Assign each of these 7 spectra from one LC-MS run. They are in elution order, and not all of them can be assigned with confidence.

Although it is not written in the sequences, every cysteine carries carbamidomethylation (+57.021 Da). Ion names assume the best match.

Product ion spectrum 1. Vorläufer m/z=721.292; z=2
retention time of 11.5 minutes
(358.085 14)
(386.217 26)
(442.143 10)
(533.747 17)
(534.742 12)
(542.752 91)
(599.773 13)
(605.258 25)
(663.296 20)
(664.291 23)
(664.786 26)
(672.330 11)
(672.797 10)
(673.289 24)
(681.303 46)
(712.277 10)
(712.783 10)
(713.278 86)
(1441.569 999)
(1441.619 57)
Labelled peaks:
b(2)+ 358.085
y(3)+ 386.217
y(8)-H2O++ 533.747
y(8)++ 542.752
y(9)++ 599.773
parent-H2O++ 712.277
parent-NH3++ 712.783
parent+ 1441.569
Matches:
1. Y(+79.97)NPY(+79.97)TTRPNR (confidence 60%)
2. Y(+79.97)NPYTT(+79.97)RPNR (confidence 15%)
3. Y(+79.97)NPYT(+79.97)TRPNR (confidence 10%)
The peaks do not settle the modification site.

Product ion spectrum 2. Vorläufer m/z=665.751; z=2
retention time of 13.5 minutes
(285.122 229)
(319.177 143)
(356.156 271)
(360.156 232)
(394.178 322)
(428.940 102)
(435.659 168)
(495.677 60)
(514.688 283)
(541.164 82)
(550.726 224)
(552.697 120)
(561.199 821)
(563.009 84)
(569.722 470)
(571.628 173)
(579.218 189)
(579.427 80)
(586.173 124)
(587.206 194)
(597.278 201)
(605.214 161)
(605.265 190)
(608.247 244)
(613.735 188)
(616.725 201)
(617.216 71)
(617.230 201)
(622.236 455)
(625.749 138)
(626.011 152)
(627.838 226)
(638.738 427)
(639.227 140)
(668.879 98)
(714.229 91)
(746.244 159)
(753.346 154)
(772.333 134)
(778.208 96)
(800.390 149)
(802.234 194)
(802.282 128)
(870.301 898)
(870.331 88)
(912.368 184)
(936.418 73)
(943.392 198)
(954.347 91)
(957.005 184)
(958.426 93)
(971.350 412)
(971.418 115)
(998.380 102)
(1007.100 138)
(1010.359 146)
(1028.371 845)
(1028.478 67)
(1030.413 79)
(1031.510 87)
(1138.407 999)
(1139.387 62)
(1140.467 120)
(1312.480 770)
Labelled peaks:
b(3)-H2O+ 285.122
b(4)+ 360.156
y(6)++ 435.659
y(8)++ 514.688
y(9)-H2O++ 569.722
y(10)++ 622.236
y(6)+ 870.301
y(7)+ 971.350
y(8)-H2O+ 1010.359
y(8)+ 1028.371
y(9)-H2O+ 1138.407
y(9)-NH3+ 1139.387
Matches:
1. SSQGTSY(+79.97)DSYR (confidence 60%)
2. SSQGTSYDSY(+79.97)R (confidence 20%)
3. SSQGTSYDS(+79.97)YR (confidence 5%)
The peaks do not settle the modification site.

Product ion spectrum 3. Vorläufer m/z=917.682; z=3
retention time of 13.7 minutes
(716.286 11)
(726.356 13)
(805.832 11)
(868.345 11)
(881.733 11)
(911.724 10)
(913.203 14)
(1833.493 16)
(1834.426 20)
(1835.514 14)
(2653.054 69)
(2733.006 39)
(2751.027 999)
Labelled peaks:
y(6)+ 726.356
parent+ 2751.027
Matches:
1. SDGACDS(+79.97)PSSDKENSS(+79.97)QIAQDHQK (confidence 10%)
2. SDGACDS(+79.97)PSSDKENS(+79.97)SQIAQDHQK (confidence 5%)
3. S(+79.97)DGACDS(+79.97)PSSDKENSSQIAQDHQK (confidence 5%)
4. SDGACDS(+79.97)PSS(+79.97)DKENSSQIAQDHQK (confidence 5%)
The peaks do not settle the modification site.

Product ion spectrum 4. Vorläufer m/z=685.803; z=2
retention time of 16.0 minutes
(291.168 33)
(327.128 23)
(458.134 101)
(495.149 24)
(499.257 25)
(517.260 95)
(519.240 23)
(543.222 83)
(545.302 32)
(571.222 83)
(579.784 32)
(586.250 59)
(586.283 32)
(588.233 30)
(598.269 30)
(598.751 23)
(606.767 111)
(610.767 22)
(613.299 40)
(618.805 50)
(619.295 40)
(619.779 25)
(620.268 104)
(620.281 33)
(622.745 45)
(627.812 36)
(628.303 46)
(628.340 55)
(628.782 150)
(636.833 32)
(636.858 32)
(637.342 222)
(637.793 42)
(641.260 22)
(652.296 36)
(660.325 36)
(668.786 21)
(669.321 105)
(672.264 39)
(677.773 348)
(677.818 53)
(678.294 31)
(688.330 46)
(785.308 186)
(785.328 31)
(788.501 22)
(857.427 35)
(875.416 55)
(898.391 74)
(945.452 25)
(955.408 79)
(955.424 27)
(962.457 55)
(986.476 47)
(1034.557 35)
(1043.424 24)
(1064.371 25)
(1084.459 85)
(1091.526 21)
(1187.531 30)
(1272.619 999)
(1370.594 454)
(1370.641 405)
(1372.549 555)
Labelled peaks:
y(5)+ 545.302
b(6)-H3PO4+ 613.299
y(6)+ 660.325
y(8)-H2O+ 857.427
y(8)+ 875.416
y(9)+ 962.457
parent+ 1370.594
Matches:
1. LS(+79.97)QSSQDSSPVR (confidence 75%)
2. LSQS(+79.97)SQDSSPVR (confidence 10%)
The peaks do not settle the modification site.

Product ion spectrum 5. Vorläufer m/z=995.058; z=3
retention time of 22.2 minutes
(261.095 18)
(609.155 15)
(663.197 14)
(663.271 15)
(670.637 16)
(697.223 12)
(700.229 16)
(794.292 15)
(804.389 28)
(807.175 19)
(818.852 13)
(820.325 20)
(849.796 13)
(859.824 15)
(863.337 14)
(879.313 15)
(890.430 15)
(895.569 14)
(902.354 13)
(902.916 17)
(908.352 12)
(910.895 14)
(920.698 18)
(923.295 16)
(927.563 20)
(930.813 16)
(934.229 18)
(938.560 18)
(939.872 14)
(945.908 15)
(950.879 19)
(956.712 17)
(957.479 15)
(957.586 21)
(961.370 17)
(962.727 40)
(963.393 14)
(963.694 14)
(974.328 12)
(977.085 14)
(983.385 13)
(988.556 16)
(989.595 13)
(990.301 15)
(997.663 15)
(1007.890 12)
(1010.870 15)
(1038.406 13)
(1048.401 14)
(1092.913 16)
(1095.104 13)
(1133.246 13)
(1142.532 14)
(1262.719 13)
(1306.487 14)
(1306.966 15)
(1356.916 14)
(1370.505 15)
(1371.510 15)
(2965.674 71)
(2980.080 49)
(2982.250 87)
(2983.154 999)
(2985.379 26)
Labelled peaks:
b(2)+ 261.095
y(13)++ 663.271
b(14)++ 794.292
b(19)-H3PO4++ 1007.890
y(10)+ 1038.406
b(24)++ 1306.487
b(26)++ 1370.505
parent+ 2983.154
Matches:
1. MEIDES(+79.97)NAGSSKEEAGETS(+79.97)PADESGAPK (confidence 30%)
2. MEIDESNAGSS(+79.97)KEEAGETS(+79.97)PADESGAPK (confidence 20%)
3. MEIDESNAGS(+79.97)SKEEAGETS(+79.97)PADESGAPK (confidence 20%)
The peaks do not settle the modification site.

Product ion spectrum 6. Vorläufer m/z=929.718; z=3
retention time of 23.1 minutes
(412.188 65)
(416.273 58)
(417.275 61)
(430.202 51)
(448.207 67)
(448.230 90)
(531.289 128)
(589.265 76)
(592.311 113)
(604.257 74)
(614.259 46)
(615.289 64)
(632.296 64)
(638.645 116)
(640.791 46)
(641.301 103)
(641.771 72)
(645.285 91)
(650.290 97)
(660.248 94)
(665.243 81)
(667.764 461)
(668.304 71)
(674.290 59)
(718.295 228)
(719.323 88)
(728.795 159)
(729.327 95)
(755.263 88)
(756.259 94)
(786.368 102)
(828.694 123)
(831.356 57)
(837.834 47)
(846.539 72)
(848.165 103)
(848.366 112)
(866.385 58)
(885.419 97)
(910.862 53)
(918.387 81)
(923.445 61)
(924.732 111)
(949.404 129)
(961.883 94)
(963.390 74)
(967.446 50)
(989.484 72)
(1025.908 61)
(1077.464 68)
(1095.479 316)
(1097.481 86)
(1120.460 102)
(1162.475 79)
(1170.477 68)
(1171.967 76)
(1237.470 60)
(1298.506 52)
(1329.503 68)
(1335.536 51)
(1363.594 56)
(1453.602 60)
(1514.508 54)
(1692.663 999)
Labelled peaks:
b(5)+ 448.207
y(4)+ 531.289
b(7)-H2O+ 632.296
b(7)+ 650.290
y(11)++ 667.764
y(12)++ 718.295
b(8)-H2O+ 719.323
y(14)-H2O++ 837.834
b(9)-H2O+ 848.366
b(9)+ 866.385
y(15)++ 910.862
b(10)-H2O+ 949.404
y(17)++ 1025.908
b(11)-H2O+ 1077.464
b(11)+ 1095.479
y(20)++ 1170.477
y(10)+ 1237.470
y(23)-NH3++ 1298.506
b(13)-NH3+ 1335.536
b(14)+ 1453.602
y(14)+ 1692.663
Matches:
1. SSSSVTTSETQPCTPSSSDY(+79.97)SDLQR (confidence 75%)
2. SSSSVTTSETQPCTPSSS(+79.97)DYSDLQR (confidence 5%)
The peaks do not settle the modification site.

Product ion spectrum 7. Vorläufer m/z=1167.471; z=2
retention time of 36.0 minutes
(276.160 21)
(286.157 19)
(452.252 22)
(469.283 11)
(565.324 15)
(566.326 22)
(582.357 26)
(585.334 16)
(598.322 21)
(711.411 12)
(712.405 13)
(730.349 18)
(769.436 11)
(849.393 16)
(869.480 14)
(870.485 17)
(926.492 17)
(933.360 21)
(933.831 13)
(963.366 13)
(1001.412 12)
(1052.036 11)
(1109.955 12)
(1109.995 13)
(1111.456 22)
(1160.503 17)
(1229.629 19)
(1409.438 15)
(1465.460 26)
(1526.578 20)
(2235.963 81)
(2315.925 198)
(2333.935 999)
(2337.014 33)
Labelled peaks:
y(2)+ 276.160
b(5)-NH3+ 452.252
b(5)+ 469.283
b(6)-NH3+ 565.324
b(6)+ 582.357
b(7)+ 711.411
b(9)+ 869.480
b(10)+ 926.492
y(17)++ 933.360
y(13)+ 1465.460
Matches:
1. NGILAIEGTGSDVDDDM(+15.99)S(+79.97)GDEK (confidence 60%)
2. NGILAIEGTGS(+79.97)DVDDDM(+15.99)SGDEK (confidence 30%)
The peaks do not settle the modification site.

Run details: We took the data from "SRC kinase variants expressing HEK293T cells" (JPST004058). The origin of the sample is Homo sapiens. Recorded for this sample: strain: HEK293T; material: cell lysate; extract: TiO2 phosphopeptide enrichment. The peptides result from digestion with trypsin.